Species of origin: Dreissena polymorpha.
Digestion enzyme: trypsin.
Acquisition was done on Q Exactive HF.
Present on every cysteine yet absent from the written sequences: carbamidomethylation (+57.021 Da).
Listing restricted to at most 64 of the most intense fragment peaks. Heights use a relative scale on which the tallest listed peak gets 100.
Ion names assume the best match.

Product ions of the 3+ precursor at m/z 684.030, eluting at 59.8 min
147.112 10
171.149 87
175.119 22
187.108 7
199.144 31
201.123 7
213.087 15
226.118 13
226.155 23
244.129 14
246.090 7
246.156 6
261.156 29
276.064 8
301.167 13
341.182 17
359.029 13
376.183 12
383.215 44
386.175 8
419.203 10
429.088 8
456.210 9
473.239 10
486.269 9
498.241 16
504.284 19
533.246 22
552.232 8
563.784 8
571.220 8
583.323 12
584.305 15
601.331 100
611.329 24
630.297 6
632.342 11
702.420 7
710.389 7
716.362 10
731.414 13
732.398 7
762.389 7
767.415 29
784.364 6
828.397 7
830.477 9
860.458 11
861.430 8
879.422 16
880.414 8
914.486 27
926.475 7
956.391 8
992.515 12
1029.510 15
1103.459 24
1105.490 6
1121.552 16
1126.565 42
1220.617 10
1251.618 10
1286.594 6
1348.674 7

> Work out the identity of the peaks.
y1 +K at 147.112, y2 +N at 261.156, y3 +D at 376.183, y4 +K at 504.284, y5 +P at 601.331, y5++ at 301.167, y6 +D at 716.362, y7 +Y at 879.422, y8 +L at 992.515, y9 +E at 1121.552, y10 +V at 1220.617, y11 +Q at 1348.674, y15++ at 926.475, b2 +VV at 199.144, b6 at 702.420, b7 +Q at 830.477, y2-NH3 at 244.129, y4-H2O at 486.269, y5-H2O at 583.323, y5-NH3 at 584.305, a2 at 171.149, int DP at 213.087, int PK at 226.155, int DPK at 341.182, int DPKD at 456.210

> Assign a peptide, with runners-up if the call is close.
VVFDKLQVELYDPKDNK [0.90]